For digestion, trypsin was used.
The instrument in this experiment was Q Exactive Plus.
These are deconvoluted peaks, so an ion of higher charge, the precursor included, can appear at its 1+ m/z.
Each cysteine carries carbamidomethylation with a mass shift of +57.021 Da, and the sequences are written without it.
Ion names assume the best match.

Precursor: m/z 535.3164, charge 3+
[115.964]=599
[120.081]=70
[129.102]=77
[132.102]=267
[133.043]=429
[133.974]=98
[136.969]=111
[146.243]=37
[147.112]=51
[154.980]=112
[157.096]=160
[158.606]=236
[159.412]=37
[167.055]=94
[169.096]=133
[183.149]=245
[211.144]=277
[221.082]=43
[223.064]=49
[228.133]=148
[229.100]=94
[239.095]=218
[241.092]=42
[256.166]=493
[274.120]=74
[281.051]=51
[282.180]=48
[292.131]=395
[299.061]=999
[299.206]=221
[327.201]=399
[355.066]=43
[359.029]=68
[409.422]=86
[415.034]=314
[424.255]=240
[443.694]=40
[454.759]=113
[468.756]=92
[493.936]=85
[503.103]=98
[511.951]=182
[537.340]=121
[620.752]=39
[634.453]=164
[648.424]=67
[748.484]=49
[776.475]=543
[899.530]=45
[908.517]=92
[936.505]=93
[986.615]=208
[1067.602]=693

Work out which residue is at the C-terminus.
L/I (leucine or isoleucine).

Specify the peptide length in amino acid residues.
Residues: 15.

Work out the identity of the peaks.
129.102: a2
132.102: y1
133.043: immonium C(cam)
157.096: b2
228.133: int(GVA)
256.166: b3
274.120: y2-18
282.180: int(APL)
292.131: y2
299.206: a4
327.201: b4
424.255: b5
537.340: b6
1067.602: y9

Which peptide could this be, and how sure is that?
- VGVAPLPAIRPQLCL: confident

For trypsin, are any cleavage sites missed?
Count: 0.